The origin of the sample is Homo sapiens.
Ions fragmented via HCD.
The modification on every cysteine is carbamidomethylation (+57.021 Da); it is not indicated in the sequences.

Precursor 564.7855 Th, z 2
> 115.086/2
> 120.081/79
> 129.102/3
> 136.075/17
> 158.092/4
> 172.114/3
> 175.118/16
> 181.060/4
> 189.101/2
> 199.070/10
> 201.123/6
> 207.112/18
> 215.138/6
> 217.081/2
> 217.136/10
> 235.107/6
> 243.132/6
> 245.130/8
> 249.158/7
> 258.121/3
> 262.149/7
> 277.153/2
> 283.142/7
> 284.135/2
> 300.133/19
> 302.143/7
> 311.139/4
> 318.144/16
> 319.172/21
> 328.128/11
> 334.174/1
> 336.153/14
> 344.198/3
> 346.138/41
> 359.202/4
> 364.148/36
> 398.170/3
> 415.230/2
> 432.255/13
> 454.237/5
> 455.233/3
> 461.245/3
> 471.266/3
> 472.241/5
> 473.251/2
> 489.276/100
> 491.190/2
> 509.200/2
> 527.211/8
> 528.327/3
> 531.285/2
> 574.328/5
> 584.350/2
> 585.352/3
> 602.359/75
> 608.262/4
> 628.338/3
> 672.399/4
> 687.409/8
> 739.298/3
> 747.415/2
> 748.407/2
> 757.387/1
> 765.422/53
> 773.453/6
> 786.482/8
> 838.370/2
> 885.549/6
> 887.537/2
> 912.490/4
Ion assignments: 175.118 = y1+ +R, 262.149 = y2+ +S, 319.172 = y3+ +G, 432.255 = y4+ +L, 489.276 = y5+ +G, 602.359 = y6+ +I, 765.422 = y7+ +Y, 912.490 = y8+ +F, 217.081 = b2+ +[Acetyl]-SS, 364.148 = b3+ +F, 527.211 = b4+ +Y, 158.092 = y1-NH3+, 302.143 = y3-NH3+, 415.230 = y4-NH3+, 471.266 = y5-H2O+, 584.350 = y6-H2O+, 747.415 = y7-H2O+, 199.070 = b2-H2O+, 346.138 = b3-H2O+, 509.200 = b4-H2O+, 336.153 = a3+, 207.112 = internal SF-CO, 235.107 = internal SF, 249.158 = internal YI-CO, 277.153 = internal YI, 283.142 = internal FY-CO, 311.139 = internal FY, 334.174 = internal YIG, 398.170 = internal SFY, 120.081 = Imm-F, 136.075 = Imm-Y
Match: [Acetyl]-SSFYIGLGSR
Confidence: 0.99
Mass error: -4.1 ppm | Intensity explained: 75% | Cleavages seen: 8 of 9 | Precursor neutral mass: 1127.556 Da | Residues whose order the peaks leave open: S1-S2